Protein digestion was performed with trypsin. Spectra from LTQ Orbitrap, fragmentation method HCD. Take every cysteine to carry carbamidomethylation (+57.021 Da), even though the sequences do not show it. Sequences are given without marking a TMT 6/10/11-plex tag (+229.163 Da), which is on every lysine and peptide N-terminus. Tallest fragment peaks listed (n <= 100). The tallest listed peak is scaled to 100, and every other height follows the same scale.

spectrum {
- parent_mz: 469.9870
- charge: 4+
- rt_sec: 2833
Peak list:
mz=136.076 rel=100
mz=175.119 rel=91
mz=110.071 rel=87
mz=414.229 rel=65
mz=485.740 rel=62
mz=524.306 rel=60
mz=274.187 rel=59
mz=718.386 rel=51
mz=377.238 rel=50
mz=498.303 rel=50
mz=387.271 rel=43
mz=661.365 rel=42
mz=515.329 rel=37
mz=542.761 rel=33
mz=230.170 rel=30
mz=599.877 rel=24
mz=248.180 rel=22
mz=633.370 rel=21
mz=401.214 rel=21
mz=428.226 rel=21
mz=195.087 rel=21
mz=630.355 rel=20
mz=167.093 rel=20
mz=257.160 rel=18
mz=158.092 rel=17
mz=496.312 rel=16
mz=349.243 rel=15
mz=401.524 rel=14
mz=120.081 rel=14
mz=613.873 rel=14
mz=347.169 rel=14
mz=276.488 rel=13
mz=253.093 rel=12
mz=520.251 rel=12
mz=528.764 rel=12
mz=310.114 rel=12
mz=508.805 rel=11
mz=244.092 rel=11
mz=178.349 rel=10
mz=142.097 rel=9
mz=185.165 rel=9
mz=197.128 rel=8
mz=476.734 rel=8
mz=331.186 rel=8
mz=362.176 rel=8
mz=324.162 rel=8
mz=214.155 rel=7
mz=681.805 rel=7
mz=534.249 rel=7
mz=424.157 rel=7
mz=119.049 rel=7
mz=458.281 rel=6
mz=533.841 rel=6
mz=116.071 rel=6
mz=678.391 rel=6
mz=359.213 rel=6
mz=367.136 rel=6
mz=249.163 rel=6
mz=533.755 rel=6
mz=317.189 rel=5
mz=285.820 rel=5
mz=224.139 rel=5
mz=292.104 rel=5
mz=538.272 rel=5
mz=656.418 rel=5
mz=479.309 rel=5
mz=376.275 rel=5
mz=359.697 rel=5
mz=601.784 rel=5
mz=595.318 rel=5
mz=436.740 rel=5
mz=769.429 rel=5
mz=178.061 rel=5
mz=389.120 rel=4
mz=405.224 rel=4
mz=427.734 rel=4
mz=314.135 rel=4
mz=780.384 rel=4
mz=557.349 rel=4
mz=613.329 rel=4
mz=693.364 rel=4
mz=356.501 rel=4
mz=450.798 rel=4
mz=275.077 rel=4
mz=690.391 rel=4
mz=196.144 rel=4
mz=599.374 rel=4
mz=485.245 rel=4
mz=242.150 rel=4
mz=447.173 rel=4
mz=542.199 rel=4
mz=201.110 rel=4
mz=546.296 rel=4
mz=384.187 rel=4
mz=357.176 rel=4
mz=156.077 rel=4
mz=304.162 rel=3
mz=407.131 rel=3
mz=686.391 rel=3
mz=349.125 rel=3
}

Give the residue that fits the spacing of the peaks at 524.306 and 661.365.
Subtraction gives 137.059, which matches the residue mass of histidine (H) (137.059).

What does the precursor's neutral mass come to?
1875.919 Da, where the mass equals 4 times (m/z − 1.00728).

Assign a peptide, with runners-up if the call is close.
1. FFHGHDNYDQLVR (0.99)

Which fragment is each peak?
immonium H 110.07, immonium F 120.08, immonium Y 136.08, y1-NH3 158.09, internal-HG-CO 167.09, y1 175.12, internal-HG 195.09, internal-QL-CO 214.16, whole tag 230.17, internal-QL 242.15, internal-DQ 244.09, internal-HD 253.09, y2-NH3 257.16, y2 274.19, b5^3+ 285.82, internal-GHD 310.11, b6^3+ 324.16, b3^2+ 331.19, a1 349.24, internal-DQL 357.18, b4^2+ 359.70, b7^3+ 362.18, internal-HDN 367.14, b1 377.24, y3 387.27, internal-GHDN 424.16, b5^2+ 428.23, internal-HGHD 447.17, b6-H2O^2+ 476.73, b6^2+ 485.74, a2 496.31, y4-NH3 498.30, y4 515.33, b2 524.31, b7-H2O^2+ 533.76, b7-NH3^2+ 534.25, b7^2+ 542.76, y5-NH3 613.33, y5 630.36, a3 633.37, b3 661.37, b9^2+ 681.81, a4 690.39, b4 718.39

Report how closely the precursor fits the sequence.
Calculation gives m/z 469.9878, hence an error of -1.6 ppm.

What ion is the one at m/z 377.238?
Ion: b1. m/z: 377.238. Corresponds to the first residue (F), charge 1+.